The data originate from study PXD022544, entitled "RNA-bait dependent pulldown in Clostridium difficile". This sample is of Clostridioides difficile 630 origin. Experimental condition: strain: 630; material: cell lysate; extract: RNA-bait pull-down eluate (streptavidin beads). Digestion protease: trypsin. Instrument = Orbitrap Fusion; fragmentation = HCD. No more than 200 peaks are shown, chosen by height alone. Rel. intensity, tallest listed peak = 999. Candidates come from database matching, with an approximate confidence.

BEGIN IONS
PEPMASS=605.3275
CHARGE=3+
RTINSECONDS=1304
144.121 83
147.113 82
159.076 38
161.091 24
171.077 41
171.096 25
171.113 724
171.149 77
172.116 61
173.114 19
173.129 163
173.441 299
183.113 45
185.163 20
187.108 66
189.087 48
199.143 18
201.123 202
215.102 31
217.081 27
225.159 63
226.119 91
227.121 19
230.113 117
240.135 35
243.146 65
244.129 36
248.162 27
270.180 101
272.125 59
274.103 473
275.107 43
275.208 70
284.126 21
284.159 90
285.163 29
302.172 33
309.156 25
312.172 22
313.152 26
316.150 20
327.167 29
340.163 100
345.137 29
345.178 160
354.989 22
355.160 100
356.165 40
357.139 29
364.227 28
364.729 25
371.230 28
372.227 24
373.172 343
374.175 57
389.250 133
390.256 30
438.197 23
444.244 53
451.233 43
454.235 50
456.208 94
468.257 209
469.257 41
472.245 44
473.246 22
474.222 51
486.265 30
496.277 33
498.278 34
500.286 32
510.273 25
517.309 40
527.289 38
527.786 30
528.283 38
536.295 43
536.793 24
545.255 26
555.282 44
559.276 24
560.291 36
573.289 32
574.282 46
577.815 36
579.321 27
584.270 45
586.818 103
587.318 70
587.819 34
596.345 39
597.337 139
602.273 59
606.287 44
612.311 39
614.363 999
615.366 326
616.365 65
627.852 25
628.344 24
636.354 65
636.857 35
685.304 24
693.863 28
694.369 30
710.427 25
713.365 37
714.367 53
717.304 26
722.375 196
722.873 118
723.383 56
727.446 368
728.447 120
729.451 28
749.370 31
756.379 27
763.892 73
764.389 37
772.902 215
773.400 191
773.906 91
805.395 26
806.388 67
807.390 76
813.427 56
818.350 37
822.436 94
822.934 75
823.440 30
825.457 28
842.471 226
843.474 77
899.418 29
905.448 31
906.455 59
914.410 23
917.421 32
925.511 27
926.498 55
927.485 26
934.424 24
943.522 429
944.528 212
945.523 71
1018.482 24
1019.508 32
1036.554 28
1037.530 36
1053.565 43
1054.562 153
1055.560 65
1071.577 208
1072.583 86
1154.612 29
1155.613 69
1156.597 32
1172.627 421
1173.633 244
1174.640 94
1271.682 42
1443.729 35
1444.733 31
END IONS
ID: AVVTGDVTQTDLPQNKK (confidence 99%)
Elemental formula: C77H132N22O28
Calculated monoisotopic mass: 1812.9581 Da
Mass error: +1.4 ppm
Intensity explained: 77%
Bond coverage: 15 of 16
From protein: PhoH-like protein (CD630_24411, Q182C7)
Location: 256-272
Protein's organism: Clostridioides difficile
Measured neutral mass: 1812.961 Da
Residues whose order the peaks leave open: A1-V2
Labelled peaks: y1 (147.113) | int(TG) (159.076) | b2 (171.113) | int(VV-CO) (171.149) | b2 iso1 (172.116) | int(VT-CO) (173.129) | int(VT-H2O) (183.113) | int(DV-CO) (187.108) | int(TD-CO) (189.087) | int(VV) (199.143) | int(VT) (201.123) | int(DV) (215.102) | int(TD) (217.081) | int(PQ) (226.119) | int(PQ) iso1 (227.121) | int(TQ) (230.113) | int(NK) (243.146) | b3 (270.180) | int(GDV) (272.125) | int(TGD) (274.103) | int(TGD) iso1 (275.107) | y2 (275.208) | int(DVT) (316.150) | int(PQN) (340.163) | int(QTD) (345.137) | y6^2 (364.227) | y6^2 iso1 (364.729) | b4 (371.230) | y3-NH3 (372.227) | int(VTGD) (373.172) | int(VTGD) iso1 (374.175) | y3 (389.250) | y3 iso1 (390.256) | int(PQNK) (468.257) | int(PQNK) iso1 (469.257) | y4-NH3 (500.286) | y4 (517.309) | y9-H2O^2 (527.289) | y9-H2O^2 iso1 (527.786) | y9-H2O^2 iso2 (528.283) | y9^2 (536.295) | y9^2 iso1 (536.793) | y10-H2O^2 (577.815) | y10^2 (586.818) | y10^2 iso1 (587.318) | y10^2 iso2 (587.819) | y5-NH3 (597.337) | y5 (614.363) | y5 iso1 (615.366) | y5 iso2 (616.365) | y11^2 (636.354) | y11^2 iso1 (636.857) | y12^2 (693.863) | y12^2 iso1 (694.369) | y6-NH3 (710.427) | y13-H2O^2 (713.365) | y13^2 (722.375) | y13^2 iso1 (722.873) | y6 (727.446) | y6 iso1 (728.447) | y6 iso2 (729.451) | y14-H2O^2 (763.892) | y14-H2O^2 iso1 (764.389) | y14^2 (772.902) | y14^2 iso1 (773.400) | y14^2 iso2 (773.906) | y15-H2O^2 (813.427) | y15^2 (822.436) | y15^2 iso1 (822.934) | y15^2 iso2 (823.440) | y7-NH3 (825.457) | y7 (842.471) | y7 iso1 (843.474) | y8-H2O (925.511) | y8-NH3 (926.498) | y8 (943.522) | y8 iso1 (944.528) | y8 iso2 (945.523) | y9-H2O (1053.565) | y9-NH3 (1054.562) | y9-NH3 iso1 (1055.560) | y9 (1071.577) | y9 iso1 (1072.583) | y10-H2O (1154.612) | y10-NH3 (1155.613) | y10 (1172.627) | y10 iso1 (1173.633) | y10 iso2 (1174.640) | y11 (1271.682) | y13 (1443.729) | y13 iso1 (1444.733)